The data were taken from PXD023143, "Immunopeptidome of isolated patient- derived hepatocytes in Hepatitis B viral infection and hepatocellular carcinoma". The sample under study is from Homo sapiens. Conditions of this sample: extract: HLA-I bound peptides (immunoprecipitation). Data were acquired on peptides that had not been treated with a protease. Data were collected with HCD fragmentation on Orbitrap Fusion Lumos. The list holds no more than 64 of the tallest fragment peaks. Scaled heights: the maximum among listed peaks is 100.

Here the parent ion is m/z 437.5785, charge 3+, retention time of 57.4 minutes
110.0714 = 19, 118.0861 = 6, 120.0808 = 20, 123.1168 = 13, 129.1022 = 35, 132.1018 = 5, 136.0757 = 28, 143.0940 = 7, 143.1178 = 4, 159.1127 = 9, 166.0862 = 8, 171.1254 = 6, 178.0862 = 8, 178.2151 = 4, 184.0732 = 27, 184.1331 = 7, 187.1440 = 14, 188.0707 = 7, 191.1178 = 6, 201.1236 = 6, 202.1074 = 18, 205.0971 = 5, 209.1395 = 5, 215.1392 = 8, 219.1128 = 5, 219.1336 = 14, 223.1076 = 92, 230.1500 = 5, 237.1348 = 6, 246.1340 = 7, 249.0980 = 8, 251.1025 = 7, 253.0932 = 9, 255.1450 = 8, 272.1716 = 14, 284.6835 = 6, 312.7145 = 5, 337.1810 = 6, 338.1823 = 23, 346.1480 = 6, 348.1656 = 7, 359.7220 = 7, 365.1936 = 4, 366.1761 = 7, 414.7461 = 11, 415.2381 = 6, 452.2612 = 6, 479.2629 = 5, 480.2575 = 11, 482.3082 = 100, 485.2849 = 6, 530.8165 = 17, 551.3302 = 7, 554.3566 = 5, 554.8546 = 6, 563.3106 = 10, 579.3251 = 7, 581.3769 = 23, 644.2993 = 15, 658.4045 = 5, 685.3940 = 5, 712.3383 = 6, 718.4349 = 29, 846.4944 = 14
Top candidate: SYTLQHVPIPR, probability 0.99
Modifications: none
Formula: C60H95N17O16
Calculated mass: 1309.7143 Da
Protein: Glycine N-acyltransferase (GLYAT, Q6IB77)
Location: 276-286
Protein's organism: Homo sapiens
Observed mass: 1309.714 Da
Stretches of unproven order: S1-Y2, T3-L4, P8-I9, P10-R11
Assignments:
  482.31 y(4)
  223.11 a(2)
  718.43 y(6)
  136.08 imm Y
  581.38 y(5)
  110.07 imm H
  530.82 y(9)(2+)
  846.49 y(7)
  272.17 y(2)
  187.14 int. TL-CO
  480.26 int. TLQH
  255.15 y(2)-NH3
  215.14 int. TL
  251.10 b(2)
  359.72 y(6)(2+)
  415.24 y(7)-NH3(2+)
  712.34 b(6)-H2O
  237.13 int. HV
  209.14 int. HV-CO
  365.19 int. QHV